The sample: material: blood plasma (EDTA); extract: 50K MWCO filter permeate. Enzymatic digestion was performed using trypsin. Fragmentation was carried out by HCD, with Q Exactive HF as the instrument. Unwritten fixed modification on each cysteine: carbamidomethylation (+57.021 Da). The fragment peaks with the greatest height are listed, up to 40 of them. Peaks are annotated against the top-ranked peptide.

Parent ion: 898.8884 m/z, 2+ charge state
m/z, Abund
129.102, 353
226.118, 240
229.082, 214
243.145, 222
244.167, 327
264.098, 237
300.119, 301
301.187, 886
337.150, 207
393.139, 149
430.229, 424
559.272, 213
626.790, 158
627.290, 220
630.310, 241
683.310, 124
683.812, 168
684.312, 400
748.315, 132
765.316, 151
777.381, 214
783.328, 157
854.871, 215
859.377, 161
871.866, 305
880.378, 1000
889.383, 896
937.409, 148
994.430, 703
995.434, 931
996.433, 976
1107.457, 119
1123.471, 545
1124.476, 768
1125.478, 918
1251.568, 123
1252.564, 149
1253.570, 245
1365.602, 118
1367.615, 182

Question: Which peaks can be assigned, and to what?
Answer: 244.17 y2 +PK | 301.19 y3 +G | 430.23 y4 +E | 559.27 y5 +E | 630.31 y6 +A | 777.38 y7 +F | 937.41 y8 +C | 994.43 y9 +G | 1123.47 y10 +E | 1251.57 y11 +K | 1365.60 y12 +N | 683.31 y12 2+ | 129.10 y1-H2O | 683.81 y12 2+ isotope | 1252.56 y11 isotope

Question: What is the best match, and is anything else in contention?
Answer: CAAENKEGCFAEEGPK (0.90)

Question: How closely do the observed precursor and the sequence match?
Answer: Calculated m/z: 898.8825; error: +6.5 ppm.